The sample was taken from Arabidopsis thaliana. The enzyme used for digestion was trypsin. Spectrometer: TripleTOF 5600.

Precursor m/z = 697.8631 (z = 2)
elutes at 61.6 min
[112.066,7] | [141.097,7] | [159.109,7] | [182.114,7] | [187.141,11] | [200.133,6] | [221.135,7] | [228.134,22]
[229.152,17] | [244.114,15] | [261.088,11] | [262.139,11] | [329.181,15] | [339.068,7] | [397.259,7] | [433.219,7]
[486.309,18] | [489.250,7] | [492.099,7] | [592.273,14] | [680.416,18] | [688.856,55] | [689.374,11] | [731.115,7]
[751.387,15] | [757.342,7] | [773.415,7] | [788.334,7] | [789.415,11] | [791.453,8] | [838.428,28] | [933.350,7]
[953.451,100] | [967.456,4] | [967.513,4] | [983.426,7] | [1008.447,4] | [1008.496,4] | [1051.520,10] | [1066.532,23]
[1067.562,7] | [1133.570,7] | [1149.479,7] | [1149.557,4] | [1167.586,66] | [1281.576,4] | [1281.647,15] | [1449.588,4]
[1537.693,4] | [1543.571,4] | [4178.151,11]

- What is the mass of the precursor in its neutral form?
  1393.712 Da, obtained as 2 × (m/z − 1.00728).

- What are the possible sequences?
  LNTLDSYNIVDK
Assignment confidence: 99%

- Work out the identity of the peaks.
  953.45 [y8+] | 1167.59 [y10+] | 688.86 [prec-H2O++] | 838.43 [y7+] | 1066.53 [y9+] | 228.13 [b2+] | 1281.65 [y11+] | 329.18 [b3+] | 751.39 [y6+] | 262.14 [y2+] | 1133.57 [b10+] | 1149.56 [y10-H2O+]